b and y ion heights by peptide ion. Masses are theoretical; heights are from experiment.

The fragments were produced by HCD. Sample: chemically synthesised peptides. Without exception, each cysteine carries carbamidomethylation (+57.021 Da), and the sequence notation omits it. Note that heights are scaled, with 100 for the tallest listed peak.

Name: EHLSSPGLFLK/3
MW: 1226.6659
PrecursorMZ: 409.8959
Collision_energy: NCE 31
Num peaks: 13
147.1128 60 y1
204.1363 7 y3++
260.1969 54 y2
260.6783 6 y4++
267.1088 58 b2
337.7154 20 y6++
380.1928 71 b3
407.2653 74 y3
467.2249 5 b4
520.3494 25 y4
577.3708 100 y5
674.4236 3 y6
708.3311 2 b7

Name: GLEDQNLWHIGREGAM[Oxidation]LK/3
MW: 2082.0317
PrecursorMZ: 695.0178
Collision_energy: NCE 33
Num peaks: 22
147.1128 27 y1
171.1128 98 b2
260.1969 25 y2
300.1554 17 b3
407.2323 18 y3
415.1823 12 b4
439.2317 42 y8++
495.7737 31 y9++
535.2908 4 y5
564.3032 100 y10++
632.3094 26 b11++
657.3428 93 y11++
664.3334 13 y6
713.8848 37 y12++
770.9063 63 y13++
834.9355 36 y14++
877.4560 52 y8
892.4490 85 y15++
956.9703 84 y16++
990.5401 40 y9
1127.5990 40 y10
1313.6783 5 y11

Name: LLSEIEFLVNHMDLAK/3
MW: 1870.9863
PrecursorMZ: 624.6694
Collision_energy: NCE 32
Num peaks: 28
147.1128 34 y1
218.1499 28 y2
227.1754 80 b2
314.2074 10 b3
331.2340 27 y3
357.6838 2 y6++
414.7053 4 y7++
443.2500 7 b4
446.2609 16 y4
464.2395 9 y8++
520.7815 13 y9++
577.3014 24 y5
594.3157 39 y10++
658.8370 37 y11++
714.3604 32 y6
715.3790 53 y12++
771.3871 8 b13++
779.9003 12 y13++
823.4163 100 y14++
828.4033 81 y7
832.4451 2 b7
879.9584 15 y15++
927.4717 73 y8
1040.5558 52 y9
1187.6241 52 y10
1316.6667 38 y11
1429.7509 13 y12
1541.7668 2 b13

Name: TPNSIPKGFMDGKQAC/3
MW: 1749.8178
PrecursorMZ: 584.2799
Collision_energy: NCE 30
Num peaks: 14
179.0485 100 y1
199.1077 36 b2
250.0856 26 y2
378.1442 10 y3
513.2667 19 b5
563.2606 27 y5
619.7864 92 y11++
676.3285 33 y12++
678.2875 33 y6
719.8445 36 y13++
776.8660 69 y14++
809.3281 23 y7
1013.4179 13 y9
1238.5657 14 y11

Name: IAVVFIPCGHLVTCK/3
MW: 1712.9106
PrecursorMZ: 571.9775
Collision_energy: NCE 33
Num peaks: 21
147.1128 4 y1
185.1284 43 b2
284.1969 18 b3
307.1435 4 y2
383.2653 2 b4
407.7156 1 y7++
408.1911 7 y3
487.7310 4 y8++
507.2596 4 y4
530.3337 1 b5
536.2573 100 y9++
592.7994 12 y10++
620.3436 4 y5
666.3336 3 y11++
715.8678 2 y12++
757.4025 2 y6
814.4240 5 y7
974.4547 4 y8
1071.5074 44 y9
1184.5914 2 y10
1331.6599 2 y11

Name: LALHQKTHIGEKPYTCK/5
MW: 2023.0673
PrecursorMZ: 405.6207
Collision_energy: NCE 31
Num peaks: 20
147.1128 29 y1
185.1284 20 b2
307.1435 26 y2
334.6573 69 y5++
398.7047 12 y6++
408.1911 34 y3
411.5413 21 y10+++
445.2238 7 y11+++
465.2694 15 b8++
491.7368 35 y8++
548.2788 32 y9++
563.3300 10 b5
571.2545 36 y4
576.2946 100 y14+++
613.9893 6 y15+++
616.8082 10 y10++
668.3073 87 y5
731.3796 7 y12++
796.4022 12 y6
982.4662 18 y8

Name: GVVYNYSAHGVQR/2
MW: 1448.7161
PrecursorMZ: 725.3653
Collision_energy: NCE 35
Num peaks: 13
157.0972 100 b2
175.1190 93 y1
256.1656 44 b3
303.1775 19 y2
459.2674 39 y4
516.2545 27 y9++
596.3263 62 y5
647.3204 18 y11++
667.3634 40 y6
754.3954 69 y7
917.4588 38 y8
1031.5017 67 y9
1194.5651 41 y10

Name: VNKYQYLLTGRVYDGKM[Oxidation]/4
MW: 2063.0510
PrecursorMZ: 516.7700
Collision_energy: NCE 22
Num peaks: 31
166.0532 10 y1
214.1186 4 b2
294.1482 1 y2
317.1714 2 b5++
342.2136 1 b3
348.1711 2 y9+++
351.1697 9 y3
385.8658 7 y10+++
398.7030 12 b6++
423.5604 3 y11+++
446.2506 1 b11+++
455.2451 13 b7++
466.1966 1 y4
471.2291 12 y8++
477.9149 2 y12+++
511.7871 5 b8++
521.7529 62 y9++
562.3110 2 b9++
574.9555 1 y14+++
578.2950 100 y10++
617.6538 23 y15+++
633.3355 5 b5
634.8370 26 y11++
655.6682 68 y16+++
668.8723 1 b11++
716.3687 9 y12++
718.4064 2 b12++
780.3979 2 y13++
796.3988 10 b6
861.9296 2 y14++
909.4828 5 b7

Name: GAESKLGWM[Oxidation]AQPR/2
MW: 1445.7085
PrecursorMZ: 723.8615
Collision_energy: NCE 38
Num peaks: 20
129.0659 59 b2
175.1190 26 y1
258.1085 37 b3
272.1717 70 y2
345.1405 29 b4
400.2303 15 y3
471.2674 35 y4
473.2354 7 b5
551.7949 8 y9++
586.3195 44 b6
595.3110 9 y10++
618.3028 19 y5
643.3409 8 b7
695.3508 2 y12++
804.3821 17 y6
829.4203 3 b8
861.4036 100 y7
974.4877 55 y8
1102.5826 9 y9
1189.6146 5 y10

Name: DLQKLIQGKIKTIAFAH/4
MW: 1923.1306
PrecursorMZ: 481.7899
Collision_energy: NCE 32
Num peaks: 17
156.0768 100 y1
227.1139 10 y2
229.1183 12 b2
357.1768 3 b3
374.1823 8 y3
445.2194 22 y4
523.3276 12 y14+++
543.3269 12 y10++
558.3035 7 y5
566.0138 5 y15+++
598.3559 16 b5
607.3562 11 y11++
663.8983 10 y12++
711.4399 4 b6
720.4403 9 y13++
787.4461 5 y7
900.5302 3 y8